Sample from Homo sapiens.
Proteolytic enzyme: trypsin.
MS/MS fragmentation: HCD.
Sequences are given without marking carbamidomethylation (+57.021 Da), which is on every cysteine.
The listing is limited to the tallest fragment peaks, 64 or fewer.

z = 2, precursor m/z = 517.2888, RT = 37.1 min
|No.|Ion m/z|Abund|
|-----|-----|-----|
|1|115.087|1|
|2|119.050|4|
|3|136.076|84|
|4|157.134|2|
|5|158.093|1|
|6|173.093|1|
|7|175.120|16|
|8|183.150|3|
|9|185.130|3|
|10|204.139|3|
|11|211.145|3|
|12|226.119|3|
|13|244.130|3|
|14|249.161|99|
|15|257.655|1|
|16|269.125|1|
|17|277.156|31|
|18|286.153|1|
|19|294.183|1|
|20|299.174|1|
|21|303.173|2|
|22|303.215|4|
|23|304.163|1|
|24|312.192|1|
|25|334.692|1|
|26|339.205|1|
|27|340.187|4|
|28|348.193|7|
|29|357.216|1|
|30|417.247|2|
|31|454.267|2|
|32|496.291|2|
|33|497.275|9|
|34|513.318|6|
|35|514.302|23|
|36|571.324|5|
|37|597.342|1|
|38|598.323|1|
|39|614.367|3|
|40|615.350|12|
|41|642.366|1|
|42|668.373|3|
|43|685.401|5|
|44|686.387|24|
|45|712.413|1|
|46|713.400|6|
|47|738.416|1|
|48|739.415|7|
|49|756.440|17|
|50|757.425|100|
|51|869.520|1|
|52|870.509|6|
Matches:
- YLAATPLQ(deam)R | confident
PTMs: deamidation on Q8; Calculated monoisotopic mass: 1032.5604 Da; Precursor error: +2.6 ppm; From protein: Alpha-1,3-mannosyl-glycoprotein 4-beta-N-acetylglucosaminyltransferase C (MGAT4C, Q9UBM8); Protein positions: 89-97; Order taken from the database: none
Peaks accounted for:
ion	m/z
Imm-Y	136.076
internal LA-28	157.134
y1-17	158.093
internal AT	173.093
y1	175.120
internal PL-28	183.150
internal LA	185.130
internal PL	211.145
internal AAT-18	226.119
internal AAT	244.130
a2	249.161
y4(2+)	257.655
b2	277.156
y2-18	286.153
internal TPL-18	294.183
y5-18(2+)	299.174
y2	304.163
internal TPL	312.192
y6-18(2+)	334.692
internal PLQ(deam)	340.187
b3	348.193
internal LAAT	357.216
y3	417.247
y4-18	496.291
y4-17	497.275
y4	514.302
y5-18	597.342
y5-17	598.323
y5	615.350
y6-18	668.373
y6	686.387
b7-18	712.413
y7-18	739.415
y7	757.425
y8	870.509